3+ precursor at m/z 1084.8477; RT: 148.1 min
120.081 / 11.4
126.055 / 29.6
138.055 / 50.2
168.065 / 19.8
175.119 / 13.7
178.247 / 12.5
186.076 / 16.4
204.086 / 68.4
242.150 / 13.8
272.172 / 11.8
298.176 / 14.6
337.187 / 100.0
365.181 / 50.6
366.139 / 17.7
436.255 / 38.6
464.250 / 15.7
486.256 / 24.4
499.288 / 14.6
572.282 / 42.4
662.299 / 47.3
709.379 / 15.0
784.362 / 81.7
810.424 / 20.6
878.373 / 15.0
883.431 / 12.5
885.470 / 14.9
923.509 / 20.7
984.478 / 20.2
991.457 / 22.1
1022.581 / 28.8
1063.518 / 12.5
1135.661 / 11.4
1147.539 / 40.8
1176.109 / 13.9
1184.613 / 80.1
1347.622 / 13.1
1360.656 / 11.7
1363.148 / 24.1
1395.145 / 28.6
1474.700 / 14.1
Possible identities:
#1 VPD(-h2o)GLPSALEQLYM(ox)EHNNVYTVPDSYFR (prob. 30%)
#2 VPD(-h2o)GLP(ox)SALEQLYMEHNNVYTVPDSYFR (prob. 5%)
#3 another sequence or form (prob. 65%)
The doubt is over which residue is modified.
Measured neutral mass: 3251.521 Da
Explained peaks (first sequence):
mz,ion
175.119,y1+
572.282,y4+
784.362,y6+
883.431,y7+
984.478,y8+
1147.539,y9+
1360.656,y11+
1474.700,y12+
1395.145,y23++
464.250,b5+
1363.148,y23-CH4SO++
436.255,a5+
1063.518,p-CH4SO+++
298.176,internal-LPS
365.181,internal-PD(-h2o)GL
120.081,immonium F

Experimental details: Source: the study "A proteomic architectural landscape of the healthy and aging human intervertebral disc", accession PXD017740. Sample source (organism): Homo sapiens. Sample conditions: material: intervertebral disc; extract: 4M guanidine hydrochloride extract, tryptic peptides; fraction: high pH reversed-phase fraction 2. Digestion: trypsin. Acquisition details: instrument Orbitrap Fusion Lumos, fragmentation HCD.